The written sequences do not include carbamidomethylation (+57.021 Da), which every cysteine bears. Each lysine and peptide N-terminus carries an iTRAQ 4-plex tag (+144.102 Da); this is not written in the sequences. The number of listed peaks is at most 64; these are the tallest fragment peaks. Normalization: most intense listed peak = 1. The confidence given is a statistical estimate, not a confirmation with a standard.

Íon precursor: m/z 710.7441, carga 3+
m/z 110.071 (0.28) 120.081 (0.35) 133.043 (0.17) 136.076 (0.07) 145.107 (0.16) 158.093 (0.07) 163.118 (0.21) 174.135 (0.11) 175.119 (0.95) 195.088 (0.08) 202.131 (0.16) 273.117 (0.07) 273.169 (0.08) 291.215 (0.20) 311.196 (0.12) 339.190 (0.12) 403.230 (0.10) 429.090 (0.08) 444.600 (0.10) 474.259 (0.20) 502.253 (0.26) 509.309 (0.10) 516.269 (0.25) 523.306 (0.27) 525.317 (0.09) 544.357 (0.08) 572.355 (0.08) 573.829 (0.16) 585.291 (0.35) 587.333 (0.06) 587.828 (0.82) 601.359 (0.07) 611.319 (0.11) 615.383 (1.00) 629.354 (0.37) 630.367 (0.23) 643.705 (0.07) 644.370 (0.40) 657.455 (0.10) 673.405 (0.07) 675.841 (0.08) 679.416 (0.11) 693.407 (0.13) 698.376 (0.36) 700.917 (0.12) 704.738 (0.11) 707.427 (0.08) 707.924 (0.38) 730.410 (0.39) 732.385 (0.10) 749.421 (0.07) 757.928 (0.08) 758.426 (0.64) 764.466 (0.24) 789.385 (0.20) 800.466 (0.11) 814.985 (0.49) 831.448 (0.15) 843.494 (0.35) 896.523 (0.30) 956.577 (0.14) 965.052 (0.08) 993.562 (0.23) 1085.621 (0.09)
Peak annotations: y1 at 175.119, y3 at 403.230, y5 at 615.383, y6 at 730.410, y7 at 843.494, y8 at 956.577, y9 at 1085.621, y10^2 at 679.416, y11^2 at 707.924, y12^2 at 764.466, y14^2 at 896.523, y15^2 at 965.052, y15^3 at 643.705, b1 at 202.131, b2 at 339.190, b3 at 502.253, b7^2 at 523.306, b8^2 at 587.828, b9^2 at 644.370, b10^2 at 700.917, b11^2 at 758.426, y1-17 at 158.093, y2-17 at 273.117, b4-18 at 585.291, b5-18 at 698.376, b11-18^2 at 749.421, a1 at 174.135, a2 at 311.196, a3 at 474.259, prec-18^3 at 704.738, internal TIGK at 544.357, internal IGKE at 572.355, imm(H) at 110.071, imm(Y) at 136.076, tag ion at 145.107
Peptide: GHYTIGKEIIDLVLDR, 99%
Modified residues: only the fixed ones
Calculated monoisotopic mass: 2129.2088 Da
Error: +0.8 ppm
Explained intensity: 67%
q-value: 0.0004
Measured neutral mass: 2129.210 Da
Order taken from the database: L12-V13, L14-D15

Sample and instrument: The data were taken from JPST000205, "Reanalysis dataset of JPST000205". Derived from Homo sapiens. Proteolytic enzyme: trypsin. Mass spectrometer: LTQ Orbitrap Velos.